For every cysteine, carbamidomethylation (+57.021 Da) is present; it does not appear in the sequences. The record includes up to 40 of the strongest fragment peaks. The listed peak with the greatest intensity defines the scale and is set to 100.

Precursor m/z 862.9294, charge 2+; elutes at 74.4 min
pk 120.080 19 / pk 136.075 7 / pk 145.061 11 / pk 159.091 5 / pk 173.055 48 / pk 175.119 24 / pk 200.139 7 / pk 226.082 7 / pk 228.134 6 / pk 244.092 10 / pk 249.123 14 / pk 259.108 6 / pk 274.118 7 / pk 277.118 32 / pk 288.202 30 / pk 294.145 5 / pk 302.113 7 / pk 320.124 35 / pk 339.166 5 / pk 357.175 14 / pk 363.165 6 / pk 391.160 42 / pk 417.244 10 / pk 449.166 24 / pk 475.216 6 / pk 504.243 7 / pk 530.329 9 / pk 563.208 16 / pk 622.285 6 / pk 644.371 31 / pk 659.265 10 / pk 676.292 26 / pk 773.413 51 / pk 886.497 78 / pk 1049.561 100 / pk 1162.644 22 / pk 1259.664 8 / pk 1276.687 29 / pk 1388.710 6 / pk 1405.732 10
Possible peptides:
1. (carb)-EFENLYIENLELR: very strong, 99%
Mods: carbamylation on the N-terminus | Bonds covered: 12 of 12 | Stretches of unproven order: none
Peaks accounted for: imm. F = 120.08; imm. Y = 136.08; a(1) = 145.06; b(1) = 173.06; y(1) = 175.12; int NL-28 = 200.14; int EN-18 = 226.08; int NL = 228.13; int EN = 244.09; int FE-28 = 249.12; int FE-18 = 259.11; int FE = 277.12; y(2) = 288.20; b(2)-18 = 302.11; b(2) = 320.12; int ENL-18 = 339.17; int ENL = 357.18; int FEN = 391.16; y(3) = 417.24; b(3) = 449.17; int FENL = 504.24; y(4) = 530.33; b(4) = 563.21; y(5) = 644.37; b(5)-17 = 659.27; b(5) = 676.29; y(6) = 773.41; y(7) = 886.50; y(8) = 1049.56; y(9) = 1162.64; y(10)-17 = 1259.66; y(10) = 1276.69; y(11)-17 = 1388.71; y(11) = 1405.73

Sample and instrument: Sample species: Homo sapiens. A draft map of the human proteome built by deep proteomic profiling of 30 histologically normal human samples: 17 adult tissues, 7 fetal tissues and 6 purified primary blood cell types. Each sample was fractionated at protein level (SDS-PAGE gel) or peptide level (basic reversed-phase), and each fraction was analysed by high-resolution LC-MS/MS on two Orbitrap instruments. Conditions of this sample: clinical group: histologically normal; time: adult; material: CD4+ T cells; extract: basic reversed-phase peptide fractionation; method: basic reversed-phase fractionation, LTQ Orbitrap Elite; fraction: 05. Proteolysis was carried out with trypsin. Fragmented using HCD.